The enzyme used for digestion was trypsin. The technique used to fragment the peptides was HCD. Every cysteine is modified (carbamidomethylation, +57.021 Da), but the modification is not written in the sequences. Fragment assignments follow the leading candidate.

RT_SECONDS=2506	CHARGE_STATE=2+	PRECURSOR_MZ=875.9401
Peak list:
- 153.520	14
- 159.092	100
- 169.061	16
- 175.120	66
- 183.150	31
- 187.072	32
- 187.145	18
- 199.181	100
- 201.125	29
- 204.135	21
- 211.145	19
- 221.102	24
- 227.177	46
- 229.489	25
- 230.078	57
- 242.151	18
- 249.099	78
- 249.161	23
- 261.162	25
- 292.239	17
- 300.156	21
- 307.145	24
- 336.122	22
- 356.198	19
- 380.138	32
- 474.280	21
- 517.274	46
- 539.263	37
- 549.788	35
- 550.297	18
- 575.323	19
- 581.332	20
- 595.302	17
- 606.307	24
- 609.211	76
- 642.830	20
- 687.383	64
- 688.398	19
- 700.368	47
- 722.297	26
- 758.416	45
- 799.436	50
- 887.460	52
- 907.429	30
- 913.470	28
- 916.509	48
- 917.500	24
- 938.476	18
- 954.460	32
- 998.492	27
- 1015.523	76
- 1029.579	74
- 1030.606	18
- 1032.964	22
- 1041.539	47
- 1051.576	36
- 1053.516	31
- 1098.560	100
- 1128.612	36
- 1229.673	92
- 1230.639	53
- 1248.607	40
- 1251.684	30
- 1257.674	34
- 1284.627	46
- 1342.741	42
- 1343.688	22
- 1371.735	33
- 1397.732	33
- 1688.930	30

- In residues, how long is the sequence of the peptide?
  14 amino acid residues.

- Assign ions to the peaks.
  159.092 imm W, 249.099 b2, 609.211 b5, 1029.579 y8, 175.120 y1, 916.509 y7, 1257.674 y10, 1371.735 y11, 380.138 b3, 722.297 b6, 221.102 a2, 474.280 y3, 575.323 y4

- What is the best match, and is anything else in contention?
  {"[Gln->pyro-Glu]-QHMNDLLNNITLWR": "99%"}
Looks chimeric with: RVEESVVNQGWITLQEAGINLDR, 3+, precursor 876.13. Ions: 517.274 y4, 758.416 y7, 887.460 y8, 913.470 b8, 1284.627 b11